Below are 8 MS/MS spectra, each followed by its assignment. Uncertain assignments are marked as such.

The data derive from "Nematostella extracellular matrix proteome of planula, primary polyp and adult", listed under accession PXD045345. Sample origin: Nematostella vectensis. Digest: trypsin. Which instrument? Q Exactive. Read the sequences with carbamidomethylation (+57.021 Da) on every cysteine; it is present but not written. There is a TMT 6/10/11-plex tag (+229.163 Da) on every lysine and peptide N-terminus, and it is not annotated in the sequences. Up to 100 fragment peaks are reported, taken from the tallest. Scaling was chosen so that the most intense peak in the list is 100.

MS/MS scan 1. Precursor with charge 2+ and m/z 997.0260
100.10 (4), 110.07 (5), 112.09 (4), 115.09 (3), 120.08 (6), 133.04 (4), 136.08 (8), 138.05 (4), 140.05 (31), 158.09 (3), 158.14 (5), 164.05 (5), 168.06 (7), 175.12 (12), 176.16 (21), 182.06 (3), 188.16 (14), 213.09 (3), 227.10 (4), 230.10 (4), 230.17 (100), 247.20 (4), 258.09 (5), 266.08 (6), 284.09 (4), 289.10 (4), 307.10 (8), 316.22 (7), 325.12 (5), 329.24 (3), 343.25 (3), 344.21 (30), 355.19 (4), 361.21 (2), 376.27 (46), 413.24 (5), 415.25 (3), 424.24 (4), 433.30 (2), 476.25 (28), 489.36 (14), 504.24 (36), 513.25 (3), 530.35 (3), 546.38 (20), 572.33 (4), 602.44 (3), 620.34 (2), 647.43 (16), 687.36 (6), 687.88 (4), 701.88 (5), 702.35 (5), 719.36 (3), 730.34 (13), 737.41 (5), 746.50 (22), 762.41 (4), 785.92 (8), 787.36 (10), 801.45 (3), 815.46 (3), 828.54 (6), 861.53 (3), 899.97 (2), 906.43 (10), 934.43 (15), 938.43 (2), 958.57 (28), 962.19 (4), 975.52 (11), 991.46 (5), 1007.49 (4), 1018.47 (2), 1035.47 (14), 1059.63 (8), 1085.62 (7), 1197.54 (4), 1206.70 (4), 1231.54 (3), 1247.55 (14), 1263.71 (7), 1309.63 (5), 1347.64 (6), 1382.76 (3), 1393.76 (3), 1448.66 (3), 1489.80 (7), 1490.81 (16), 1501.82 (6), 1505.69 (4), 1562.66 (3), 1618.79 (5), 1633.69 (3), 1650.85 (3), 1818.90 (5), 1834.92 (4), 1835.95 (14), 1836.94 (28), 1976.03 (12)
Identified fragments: 376.27 [y1 +K], 489.36 [y2 +L], 546.38 [y3 +G], 647.43 [y4 +T], 746.50 [y5 +V], 861.53 [y6 +D], 958.57 [y7 +P], 1059.63 [y8 +T], 1206.70 [y9 +F], 1263.71 [y10 +G], 1489.80 [y12 +PE], 344.21 [b1 +N], 504.24 [b2 +C], 730.34 [b4 +PE], 787.36 [b5 +G], 934.43 [b6 +F], 1035.47 [b7 +T], 1247.55 [b9 +PD], 687.88 [y11-H2O 2+], 316.22 [a1], 476.25 [a2], 906.43 [a6], 1007.49 [a7], 120.08 [imm(F)], 133.04 [imm(C(cam))], 230.17 [cleaved tag]
Match: NCPEGFTPDVTGLK
Chance of being right: 0.99
Not ruled out: n/a
Mods: only the fixed ones
Source protein: Uncharacterized protein (NEMVEDRAFT_v1g212, A7SBZ1)
Position in protein: 65-78

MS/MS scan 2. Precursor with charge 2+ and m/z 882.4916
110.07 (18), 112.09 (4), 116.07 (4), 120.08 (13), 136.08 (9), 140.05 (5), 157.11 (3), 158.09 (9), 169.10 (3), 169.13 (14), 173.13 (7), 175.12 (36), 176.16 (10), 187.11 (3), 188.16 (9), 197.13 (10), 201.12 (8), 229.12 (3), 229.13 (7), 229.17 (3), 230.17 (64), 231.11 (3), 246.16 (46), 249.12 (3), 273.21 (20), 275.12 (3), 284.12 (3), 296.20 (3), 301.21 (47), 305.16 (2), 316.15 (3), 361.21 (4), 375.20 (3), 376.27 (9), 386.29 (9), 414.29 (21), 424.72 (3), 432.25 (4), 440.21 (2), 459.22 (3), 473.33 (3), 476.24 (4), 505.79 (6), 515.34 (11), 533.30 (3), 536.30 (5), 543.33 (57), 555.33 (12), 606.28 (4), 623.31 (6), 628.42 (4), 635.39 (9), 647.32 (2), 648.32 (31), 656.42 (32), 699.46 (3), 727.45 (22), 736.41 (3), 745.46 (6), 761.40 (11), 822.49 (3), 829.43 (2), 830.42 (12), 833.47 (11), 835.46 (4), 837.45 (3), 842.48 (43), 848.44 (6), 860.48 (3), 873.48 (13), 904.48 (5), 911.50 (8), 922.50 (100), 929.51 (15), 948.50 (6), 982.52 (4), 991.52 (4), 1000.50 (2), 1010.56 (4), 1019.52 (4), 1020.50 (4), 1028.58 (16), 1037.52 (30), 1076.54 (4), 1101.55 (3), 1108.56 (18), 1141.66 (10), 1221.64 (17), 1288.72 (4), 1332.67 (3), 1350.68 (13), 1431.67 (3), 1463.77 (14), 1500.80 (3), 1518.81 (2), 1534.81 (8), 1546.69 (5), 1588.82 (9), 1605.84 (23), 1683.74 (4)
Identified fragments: 175.12 [y1 +R], 246.16 [y2 +A], 375.20 [y3 +E], 476.24 [y4 +T], 623.31 [y5 +F], 835.46 [y7 +VL], 922.50 [y8 +S], 1037.52 [y9 +N(+0.98)], 1108.56 [y10 +A], 1221.64 [y11 +L], 1350.68 [y12 +E], 1463.77 [y13 +L], 301.21 [b1 +A], 414.29 [b2 +L], 543.33 [b3 +E], 656.42 [b4 +L], 727.45 [b5 +A], 842.48 [b6 +N(+0.98)], 929.51 [b7 +S], 1028.58 [b8 +V], 1141.66 [b9 +L], 1288.72 [b10 +F], 1518.81 [b12 +TE], 157.11 [y1-H2O], 158.09 [y1-NH3], 229.13 [y2-NH3], 459.22 [y4-NH3], 606.28 [y5-NH3], 904.48 [y8-H2O], 1019.52 [y9-H2O], 1020.50 [y9-NH3], 1332.67 [y12-H2O], 911.50 [b7-H2O], 1010.56 [b8-H2O], 1500.80 [b12-H2O], 273.21 [a1], 386.29 [a2], 515.34 [a3], 628.42 [a4], 699.46 [a5], 873.48 [prec-H2O 2+], 169.10 [SV-H2O internal], 187.11 [SV internal], 231.11 [FT-H2O internal], 249.12 [FT internal], 112.09 [imm(R-NH3)], 120.08 [imm(F)], 230.17 [cleaved tag]
Match: ALELAN(+0.98)SVLFTEAR
Chance of being right: 0.99
Not ruled out: n/a
Mods: deamidation on N6
Source protein: Uncharacterized protein (NEMVEDRAFT_v1g207295, A7S5X4)
Position in protein: 169-182

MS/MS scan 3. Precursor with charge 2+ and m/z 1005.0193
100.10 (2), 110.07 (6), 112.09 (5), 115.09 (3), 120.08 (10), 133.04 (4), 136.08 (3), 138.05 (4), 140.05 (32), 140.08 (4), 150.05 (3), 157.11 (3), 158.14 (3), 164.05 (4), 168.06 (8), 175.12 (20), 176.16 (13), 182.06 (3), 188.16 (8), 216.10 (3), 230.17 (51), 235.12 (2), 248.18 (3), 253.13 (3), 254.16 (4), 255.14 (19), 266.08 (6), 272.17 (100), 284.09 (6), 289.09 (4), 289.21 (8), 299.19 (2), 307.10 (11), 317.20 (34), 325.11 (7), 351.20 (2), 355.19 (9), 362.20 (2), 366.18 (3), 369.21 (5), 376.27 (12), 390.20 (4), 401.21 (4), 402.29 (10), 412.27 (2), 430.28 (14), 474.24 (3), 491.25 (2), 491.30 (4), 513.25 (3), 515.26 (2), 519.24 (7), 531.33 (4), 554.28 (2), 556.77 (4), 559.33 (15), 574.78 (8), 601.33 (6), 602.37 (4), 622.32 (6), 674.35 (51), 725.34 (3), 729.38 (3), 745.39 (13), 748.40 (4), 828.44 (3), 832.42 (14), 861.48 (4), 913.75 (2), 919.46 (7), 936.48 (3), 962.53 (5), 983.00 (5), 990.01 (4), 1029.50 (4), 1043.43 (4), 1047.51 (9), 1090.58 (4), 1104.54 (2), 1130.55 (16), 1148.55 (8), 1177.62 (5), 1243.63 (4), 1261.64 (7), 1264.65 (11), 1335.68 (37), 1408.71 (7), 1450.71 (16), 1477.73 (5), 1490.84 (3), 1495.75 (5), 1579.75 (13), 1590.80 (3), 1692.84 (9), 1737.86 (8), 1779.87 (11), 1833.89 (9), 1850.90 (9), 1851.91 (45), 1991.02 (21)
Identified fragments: 175.12 [y1 +R], 272.17 [y2 +P], 401.21 [y3 +E], 601.33 [y5 +SI], 748.40 [y6 +F], 861.48 [y7 +L], 962.53 [y8 +T], 1090.58 [y9 +Q], 1177.62 [y10 +S], 1264.65 [y11 +S], 1335.68 [y12 +A], 1450.71 [y13 +D], 1579.75 [y14 +E], 1692.84 [y15 +I], 317.20 [b1 +S], 430.28 [b2 +I], 559.33 [b3 +E], 674.35 [b4 +D], 745.39 [b5 +A], 832.42 [b6 +S], 919.46 [b7 +S], 1047.51 [b8 +Q], 1148.55 [b9 +T], 1261.64 [b10 +L], 1408.71 [b11 +F], 1495.75 [b12 +S], 1737.86 [b14 +IE], 157.11 [y1-H2O], 254.16 [y2-H2O], 255.14 [y2-NH3], 412.27 [b2-H2O], 1029.50 [b8-H2O], 1130.55 [b9-H2O], 1243.63 [b10-H2O], 1477.73 [b12-H2O], 1590.80 [b13-H2O], 289.21 [a1], 402.29 [a2], 531.33 [a3], 216.10 [SQ internal], 362.20 [TLF internal], 112.09 [imm(R-NH3)], 120.08 [imm(F)], 230.17 [cleaved tag]
Match: SIEDASSQTLFSIEPR
Chance of being right: 0.99
Not ruled out: n/a
Mods: only the fixed ones

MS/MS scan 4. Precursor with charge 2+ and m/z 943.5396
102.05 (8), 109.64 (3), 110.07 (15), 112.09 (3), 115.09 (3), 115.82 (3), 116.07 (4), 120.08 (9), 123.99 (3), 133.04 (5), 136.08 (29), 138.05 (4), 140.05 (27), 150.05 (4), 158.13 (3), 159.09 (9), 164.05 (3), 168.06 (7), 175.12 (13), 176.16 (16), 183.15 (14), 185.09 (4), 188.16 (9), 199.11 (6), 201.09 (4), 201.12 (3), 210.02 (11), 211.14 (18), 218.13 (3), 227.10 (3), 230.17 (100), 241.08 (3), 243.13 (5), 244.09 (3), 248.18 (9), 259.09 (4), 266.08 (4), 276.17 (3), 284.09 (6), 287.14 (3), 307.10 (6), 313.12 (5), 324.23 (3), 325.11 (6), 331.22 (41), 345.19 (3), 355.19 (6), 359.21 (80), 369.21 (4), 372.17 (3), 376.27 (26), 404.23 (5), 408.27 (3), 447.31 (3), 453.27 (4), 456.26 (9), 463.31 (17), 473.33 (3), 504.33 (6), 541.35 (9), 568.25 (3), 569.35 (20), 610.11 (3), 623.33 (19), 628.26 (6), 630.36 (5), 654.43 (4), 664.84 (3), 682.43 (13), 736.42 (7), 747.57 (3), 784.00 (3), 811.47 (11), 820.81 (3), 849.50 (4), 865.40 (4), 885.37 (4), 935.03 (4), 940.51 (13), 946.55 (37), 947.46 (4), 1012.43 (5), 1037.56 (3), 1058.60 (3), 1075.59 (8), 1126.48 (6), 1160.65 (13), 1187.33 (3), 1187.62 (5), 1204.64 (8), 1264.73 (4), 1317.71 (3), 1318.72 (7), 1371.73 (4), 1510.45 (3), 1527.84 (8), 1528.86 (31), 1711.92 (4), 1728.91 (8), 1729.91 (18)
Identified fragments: 376.27 [y1 +K], 463.31 [y2 +S], 623.33 [y3 +C], 736.42 [y4 +L], 849.50 [y5 +L], 946.55 [y6 +P], 1075.59 [y7 +E], 1204.64 [y8 +E], 1317.71 [y9 +L], 1527.84 [y11 +PL], 359.21 [b1 +E], 456.26 [b2 +P], 569.35 [b3 +L], 682.43 [b4 +L], 811.47 [b5 +E], 940.51 [b6 +E], 1037.56 [b7 +P], 1187.62 [y8-NH3], 331.22 [a1], 541.35 [a3], 654.43 [a4], 324.23 [PLL internal], 372.17 [LEE internal], 453.27 [PLLE internal], 102.05 [imm(E)], 133.04 [imm(C(cam))], 230.17 [cleaved tag]
Match: EPLLEEPLLCSK
Chance of being right: 0.99
Not ruled out: n/a
Mods: only the fixed ones
Source protein: VWFA domain-containing protein (NEMVEDRAFT_v1g242423, A7S2L7)
Position in protein: 197-208

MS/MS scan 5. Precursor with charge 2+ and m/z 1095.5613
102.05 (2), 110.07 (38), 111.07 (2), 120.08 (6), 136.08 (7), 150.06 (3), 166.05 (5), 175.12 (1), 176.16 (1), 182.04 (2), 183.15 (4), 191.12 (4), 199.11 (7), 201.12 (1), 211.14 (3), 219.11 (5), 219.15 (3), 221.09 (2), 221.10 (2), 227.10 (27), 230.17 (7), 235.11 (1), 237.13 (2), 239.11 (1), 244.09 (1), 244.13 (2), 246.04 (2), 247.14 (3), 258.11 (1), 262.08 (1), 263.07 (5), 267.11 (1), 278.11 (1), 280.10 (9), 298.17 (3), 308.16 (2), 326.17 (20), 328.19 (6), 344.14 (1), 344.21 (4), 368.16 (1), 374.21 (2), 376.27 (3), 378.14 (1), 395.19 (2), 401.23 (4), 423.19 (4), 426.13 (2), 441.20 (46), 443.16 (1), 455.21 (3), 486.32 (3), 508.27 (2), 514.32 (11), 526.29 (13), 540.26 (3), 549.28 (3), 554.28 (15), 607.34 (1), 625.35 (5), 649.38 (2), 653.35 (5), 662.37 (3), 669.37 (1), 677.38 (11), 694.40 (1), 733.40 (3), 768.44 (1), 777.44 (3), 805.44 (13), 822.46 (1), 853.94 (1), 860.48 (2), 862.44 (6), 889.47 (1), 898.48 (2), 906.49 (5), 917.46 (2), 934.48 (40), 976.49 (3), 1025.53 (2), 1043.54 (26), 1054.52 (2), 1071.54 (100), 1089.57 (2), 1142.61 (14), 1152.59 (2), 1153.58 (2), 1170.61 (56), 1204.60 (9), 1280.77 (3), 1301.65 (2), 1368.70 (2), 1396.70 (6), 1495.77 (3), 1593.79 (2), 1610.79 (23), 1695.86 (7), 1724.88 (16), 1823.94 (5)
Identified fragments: 150.06 [y1 +M], 221.09 [y2 +A], 368.16 [y3 +F], 344.21 [b1 +N], 401.23 [b2 +G], 514.32 [b3 +L], 677.38 [b4 +Y], 805.44 [b5 +Q], 934.48 [b6 +E], 1071.54 [b7 +H], 1170.61 [b8 +V], 1396.70 [b10 +PE], 1495.77 [b11 +V], 1610.79 [b12 +D], 862.44 [b13 2+ +L], 917.46 [b6-NH3], 1152.59 [b8-H2O], 1153.58 [b8-NH3], 853.94 [b13-NH3 2+], 486.32 [a3], 649.38 [a4], 777.44 [a5], 906.49 [a6], 1043.54 [a7], 1142.61 [a8], 1368.70 [a10], 191.12 [FA-CO internal], 199.11 [PE-CO internal], 219.11 [FA internal], 219.15 [VF-CO internal], 227.10 [PE internal], 237.13 [HV internal], 239.11 [EH-CO internal], 247.14 [VF internal], 258.11 [QE internal], 267.11 [EH internal], 308.16 [VPE-H2O internal], 326.17 [VPE internal], 328.19 [VDL internal], 344.14 [EVD internal], 441.20 [PEVD internal], 554.28 [PEVDL internal], 653.35 [PEVDLV internal], 102.05 [imm(E)], 110.07 [imm(H)], 120.08 [imm(F)], 136.08 [imm(Y)], 230.17 [cleaved tag]
Match: NGLYQEHVPEVDLVFAM
Chance of being right: 0.99
Not ruled out: n/a
Mods: only the fixed ones
Source protein: VWFA domain-containing protein (NEMVEDRAFT_v1g207953, A7S7E3)
Position in protein: 3499-3515

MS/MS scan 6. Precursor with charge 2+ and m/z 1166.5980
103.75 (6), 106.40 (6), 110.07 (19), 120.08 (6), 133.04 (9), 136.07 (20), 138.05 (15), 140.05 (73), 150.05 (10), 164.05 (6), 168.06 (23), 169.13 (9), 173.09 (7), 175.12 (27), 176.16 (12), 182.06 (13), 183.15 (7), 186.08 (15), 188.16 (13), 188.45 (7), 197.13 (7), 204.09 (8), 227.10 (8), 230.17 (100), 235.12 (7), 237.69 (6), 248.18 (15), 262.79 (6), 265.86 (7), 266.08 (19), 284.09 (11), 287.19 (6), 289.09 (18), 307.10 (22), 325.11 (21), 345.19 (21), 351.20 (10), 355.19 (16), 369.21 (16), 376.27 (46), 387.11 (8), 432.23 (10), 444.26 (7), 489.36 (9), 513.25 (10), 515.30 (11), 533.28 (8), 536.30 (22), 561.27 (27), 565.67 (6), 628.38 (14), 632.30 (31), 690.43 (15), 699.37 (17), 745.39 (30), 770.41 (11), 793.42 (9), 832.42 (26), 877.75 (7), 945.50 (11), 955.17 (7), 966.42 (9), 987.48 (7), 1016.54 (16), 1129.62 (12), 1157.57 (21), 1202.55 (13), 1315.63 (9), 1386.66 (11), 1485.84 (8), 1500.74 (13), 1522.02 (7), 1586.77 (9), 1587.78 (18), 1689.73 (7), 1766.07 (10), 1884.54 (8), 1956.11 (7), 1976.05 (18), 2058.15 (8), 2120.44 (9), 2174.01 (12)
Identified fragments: 376.27 [y1 +K], 536.30 [y2 +C], 699.37 [y3 +Y], 770.41 [y4 +A], 1202.55 [y8], 1315.63 [y9 +L], 1386.66 [y10 +A], 1586.77 [y12 +SL], 345.19 [b1 +D], 432.23 [b2 +S], 561.27 [b3 +E], 632.30 [b4 +A], 745.39 [b5 +L], 832.42 [b6 +S], 945.50 [b7 +L], 1016.54 [b8 +A], 1129.62 [b9 +L], 533.28 [a3], 1157.57 [prec-NH3 2+], 133.04 [imm(C(cam))], 136.07 [imm(Y)], 230.17 [cleaved tag], 1587.78 [y12 iso1]
Match: DSEALSLALSESEAYCK with an M+1 precursor
Chance of being right: 0.99
Not ruled out: n/a
Mods: only the fixed ones
Source protein: Uncharacterized protein (NEMVEDRAFT_v1g246522, A7SP72)
Position in protein: 161-177

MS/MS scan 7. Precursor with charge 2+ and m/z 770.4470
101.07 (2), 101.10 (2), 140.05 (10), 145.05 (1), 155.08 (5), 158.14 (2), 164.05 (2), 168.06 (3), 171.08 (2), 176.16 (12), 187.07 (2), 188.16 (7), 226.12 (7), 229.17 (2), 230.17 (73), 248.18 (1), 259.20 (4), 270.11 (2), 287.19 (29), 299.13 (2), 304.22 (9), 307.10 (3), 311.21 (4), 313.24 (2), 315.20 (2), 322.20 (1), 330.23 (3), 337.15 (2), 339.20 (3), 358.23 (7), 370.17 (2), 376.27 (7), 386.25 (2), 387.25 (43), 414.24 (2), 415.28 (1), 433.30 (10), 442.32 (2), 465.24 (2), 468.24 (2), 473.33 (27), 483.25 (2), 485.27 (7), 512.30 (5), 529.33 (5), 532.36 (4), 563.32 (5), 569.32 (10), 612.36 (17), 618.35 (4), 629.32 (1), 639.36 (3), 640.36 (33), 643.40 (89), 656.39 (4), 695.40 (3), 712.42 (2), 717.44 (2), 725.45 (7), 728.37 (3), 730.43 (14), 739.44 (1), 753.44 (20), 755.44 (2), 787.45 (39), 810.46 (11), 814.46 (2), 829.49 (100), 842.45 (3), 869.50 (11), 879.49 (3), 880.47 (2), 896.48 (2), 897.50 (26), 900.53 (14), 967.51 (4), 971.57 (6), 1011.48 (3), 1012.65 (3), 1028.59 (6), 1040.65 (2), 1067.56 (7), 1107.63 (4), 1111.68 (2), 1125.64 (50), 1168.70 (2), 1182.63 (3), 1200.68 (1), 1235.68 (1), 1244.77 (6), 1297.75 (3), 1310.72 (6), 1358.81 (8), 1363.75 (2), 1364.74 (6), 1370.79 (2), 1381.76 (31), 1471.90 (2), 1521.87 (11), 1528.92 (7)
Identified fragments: 376.27 [y1 +K], 473.33 [y2 +P], 643.40 [y4 +P(+15.99)G], 730.43 [y5 +S], 787.45 [y6 +G], 900.53 [y7 +I], 971.57 [y8 +A], 1028.59 [y9 +G], 1125.64 [y10 +P], 563.32 [y10 2+], 287.19 [b1 +G], 512.30 [b3 +QP], 569.32 [b4 +G], 640.36 [b5 +A], 753.44 [b6 +I], 810.46 [b7 +G], 897.50 [b8 +S], 1067.56 [b10 +P(+15.99)G], 712.42 [y5-H2O], 1107.63 [y10-H2O], 1235.68 [y11-H2O], 618.35 [y11-H2O 2+], 879.49 [b8-H2O], 880.47 [b8-NH3], 259.20 [a1], 387.25 [a2], 612.36 [a5], 725.45 [a6], 869.50 [a8], 155.08 [PG internal], 171.08 [P(+15.99)G internal], 226.12 [QP internal], 339.20 [PGAI internal], 483.25 [PGAIGS internal], 101.07 [imm(Q)], 230.17 [cleaved tag]
Match: GQPGAIGSP(+15.99)GPK
Chance of being right: 0.75
Not ruled out: n/a

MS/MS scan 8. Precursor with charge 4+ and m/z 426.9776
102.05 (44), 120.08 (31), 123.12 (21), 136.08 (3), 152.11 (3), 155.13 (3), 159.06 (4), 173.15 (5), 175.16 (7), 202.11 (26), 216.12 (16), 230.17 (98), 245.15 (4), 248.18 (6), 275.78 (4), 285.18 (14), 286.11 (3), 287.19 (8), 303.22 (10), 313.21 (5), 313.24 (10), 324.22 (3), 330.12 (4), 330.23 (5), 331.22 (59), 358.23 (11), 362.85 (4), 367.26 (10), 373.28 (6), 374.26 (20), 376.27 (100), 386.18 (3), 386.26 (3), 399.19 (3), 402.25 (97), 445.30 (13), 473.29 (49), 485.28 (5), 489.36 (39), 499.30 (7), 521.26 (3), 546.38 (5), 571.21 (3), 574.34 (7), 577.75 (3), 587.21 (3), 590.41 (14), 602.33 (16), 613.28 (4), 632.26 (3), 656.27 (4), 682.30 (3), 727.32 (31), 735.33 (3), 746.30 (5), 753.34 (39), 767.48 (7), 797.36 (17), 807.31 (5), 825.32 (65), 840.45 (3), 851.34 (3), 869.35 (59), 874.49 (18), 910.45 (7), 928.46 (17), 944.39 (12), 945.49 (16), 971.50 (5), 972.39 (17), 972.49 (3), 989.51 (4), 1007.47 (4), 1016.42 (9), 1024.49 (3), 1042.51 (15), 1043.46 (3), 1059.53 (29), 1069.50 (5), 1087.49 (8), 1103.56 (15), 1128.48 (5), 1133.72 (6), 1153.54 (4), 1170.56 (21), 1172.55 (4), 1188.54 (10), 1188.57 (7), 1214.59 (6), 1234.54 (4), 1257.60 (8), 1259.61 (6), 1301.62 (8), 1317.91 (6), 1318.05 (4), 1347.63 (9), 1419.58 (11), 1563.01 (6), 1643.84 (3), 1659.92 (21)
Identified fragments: 376.27 [y1 +K], 489.36 [y2 +L], 590.41 [y3 +T], 989.51 [y6 +D(+37.95)FV], 1103.56 [y7 +N], 331.22 [b1 +T], 402.25 [b2 +A], 473.29 [b3 +A], 602.33 [b4 +E], 869.35 [b6 +ND(+37.95)], 1016.42 [b7 +F], 287.19 [y3-NH3 2+], 971.50 [y6-H2O], 972.49 [y6-NH3], 1214.59 [y8-H2O], 851.34 [b6-H2O], 303.22 [a1], 374.26 [a2], 445.30 [a3], 574.34 [a4], 102.05 [imm(E)], 120.08 [imm(F)], 230.17 [cleaved tag]
Match: TAAENDFVTLK with a calcium ion in place of two protons (+37.947 Da) (unlocalised)
Chance of being right: 0.90
Not ruled out: n/a
Source protein: Keratin, type II cytoskeletal 2 epidermal (KRT2, P35908)
Position in protein: 276-286